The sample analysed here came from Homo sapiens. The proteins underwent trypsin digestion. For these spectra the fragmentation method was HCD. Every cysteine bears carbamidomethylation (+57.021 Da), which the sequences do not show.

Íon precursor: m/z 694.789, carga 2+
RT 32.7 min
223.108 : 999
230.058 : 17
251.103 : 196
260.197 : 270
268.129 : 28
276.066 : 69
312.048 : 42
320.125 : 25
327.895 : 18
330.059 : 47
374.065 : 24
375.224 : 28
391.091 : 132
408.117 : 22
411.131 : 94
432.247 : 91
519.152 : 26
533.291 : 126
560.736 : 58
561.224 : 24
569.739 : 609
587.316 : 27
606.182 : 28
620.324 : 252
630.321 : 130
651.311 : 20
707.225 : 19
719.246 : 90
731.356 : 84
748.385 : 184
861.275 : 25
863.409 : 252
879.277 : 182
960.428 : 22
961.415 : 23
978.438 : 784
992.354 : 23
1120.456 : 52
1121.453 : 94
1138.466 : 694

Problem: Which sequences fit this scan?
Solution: SYCN[Deamidated]DQSTGDIK [0.99]

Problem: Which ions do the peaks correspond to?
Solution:
223.108,a2+
978.438,y9+
1138.466,y10+
569.739,y10++
260.197,y2+
620.324,y6+
863.409,y8+
251.103,b2+
748.385,y7+
391.091,CN[Deamidated]D internal
533.291,y5+
411.131,b3+
1121.453,y10-NH3+
432.247,y4+
731.356,y7-NH3+
276.066,CN[Deamidated] internal
560.736,y10-H2O++
1120.456,y10-H2O+
375.224,y3+
519.152,CN[Deamidated]DQ internal
561.224,y10-NH3++
961.415,y9-NH3+
960.428,y9-H2O+